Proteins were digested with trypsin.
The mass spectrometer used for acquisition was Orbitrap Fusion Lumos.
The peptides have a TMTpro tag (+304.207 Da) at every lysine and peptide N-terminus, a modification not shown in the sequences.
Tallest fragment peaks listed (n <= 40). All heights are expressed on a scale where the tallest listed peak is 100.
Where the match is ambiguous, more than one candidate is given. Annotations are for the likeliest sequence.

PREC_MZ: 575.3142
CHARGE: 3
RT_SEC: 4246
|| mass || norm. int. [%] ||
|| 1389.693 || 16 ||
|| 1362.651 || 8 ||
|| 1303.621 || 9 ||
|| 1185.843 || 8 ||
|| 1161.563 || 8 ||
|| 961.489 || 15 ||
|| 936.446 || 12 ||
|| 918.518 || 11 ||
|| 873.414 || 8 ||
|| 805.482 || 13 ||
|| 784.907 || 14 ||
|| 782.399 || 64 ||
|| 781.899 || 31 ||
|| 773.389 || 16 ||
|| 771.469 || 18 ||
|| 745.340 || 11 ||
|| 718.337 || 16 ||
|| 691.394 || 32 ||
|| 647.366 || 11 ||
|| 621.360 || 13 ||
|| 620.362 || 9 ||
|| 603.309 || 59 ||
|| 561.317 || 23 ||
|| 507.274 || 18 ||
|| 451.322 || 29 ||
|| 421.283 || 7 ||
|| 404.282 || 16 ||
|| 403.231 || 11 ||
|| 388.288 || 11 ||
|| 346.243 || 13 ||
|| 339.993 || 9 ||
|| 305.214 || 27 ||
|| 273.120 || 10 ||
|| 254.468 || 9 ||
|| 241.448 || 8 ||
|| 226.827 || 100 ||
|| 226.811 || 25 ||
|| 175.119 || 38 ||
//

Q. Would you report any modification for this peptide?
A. Nope.

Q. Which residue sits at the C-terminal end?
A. Arginine [R].

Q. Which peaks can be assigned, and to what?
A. y1 +R (175.119), y3 +LD (403.231), y5 +AE (603.309), y6 +D (718.337), y8 +FA (936.446), b1 +V (404.282), b7^2 (561.317), y2-17 (273.120), y11-17 (1303.621), b4-17 (771.469), intact tag (305.214)

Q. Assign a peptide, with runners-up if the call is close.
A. {"VLRDFADAELDR": "very strong, 99%"}

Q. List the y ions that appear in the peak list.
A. y1, y3, y5, y6 and y8.

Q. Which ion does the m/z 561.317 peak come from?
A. The peak at m/z 561.317 belongs to b7^2, i.e. the first 7 residues (VLRDFAD), charge 2+.

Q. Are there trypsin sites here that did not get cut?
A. No cut occurred after R3, so the count is 1.